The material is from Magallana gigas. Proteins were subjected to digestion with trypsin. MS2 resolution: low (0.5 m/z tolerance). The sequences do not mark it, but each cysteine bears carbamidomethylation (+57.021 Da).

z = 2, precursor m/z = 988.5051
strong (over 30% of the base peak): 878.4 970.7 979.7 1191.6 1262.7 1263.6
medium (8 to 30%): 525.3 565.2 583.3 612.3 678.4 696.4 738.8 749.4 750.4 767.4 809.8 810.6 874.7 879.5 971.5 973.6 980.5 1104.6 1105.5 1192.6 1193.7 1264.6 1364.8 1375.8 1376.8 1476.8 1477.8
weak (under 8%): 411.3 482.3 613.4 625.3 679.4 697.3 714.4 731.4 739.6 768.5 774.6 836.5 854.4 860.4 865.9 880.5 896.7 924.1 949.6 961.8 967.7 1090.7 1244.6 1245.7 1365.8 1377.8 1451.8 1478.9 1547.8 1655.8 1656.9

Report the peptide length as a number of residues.
Number of residues: 19.

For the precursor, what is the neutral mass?
1974.996 Da, which is the difference m/z − 1.00728 multiplied by 2.

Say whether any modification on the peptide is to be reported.
Modifications to report: none.

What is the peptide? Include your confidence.
EVEAATIASLLEHSGFSSK - 0.99

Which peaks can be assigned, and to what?
525.3 [y5], 612.3 [y6], 749.4 [y7], 878.4 [y8], 1104.6 [y10], 1191.6 [y11], 1262.7 [y12], 1375.8 [y13], 1476.8 [y14], 738.8 [y14^2], 1547.8 [y15], 774.6 [y15^2], 874.7 [y17^2], 924.1 [y18^2], 714.4 [b7], 1364.8 [b13], 1451.8 [b14], 1655.8 [b16], 731.4 [y7-18], 860.4 [y8-18], 1244.6 [y12-18], 1245.7 [y12-17], 411.3 [b4-18], 482.3 [b5-18], 583.3 [b6-18], 696.4 [b7-18], 767.4 [b8-18], 854.4 [b9-18], 967.7 [b10-18], 979.7 [p-18^2], 613.4 [y6 iso1], 750.4 [y7 iso1], 768.5 [b8-18 iso1], 879.5 [y8 iso1], 1105.5 [y10 iso1], 1192.6 [y11 iso1], 1263.6 [y12 iso1], 1365.8 [b13 iso1], 1376.8 [y13 iso1], 1477.8 [y14 iso1], 1656.9 [b16 iso1]

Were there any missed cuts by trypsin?
None.

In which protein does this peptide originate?
Sema domain-containing protein (A0A8W8LTF4), residues 1297 to 1315; number of other genes with the same peptide: 1.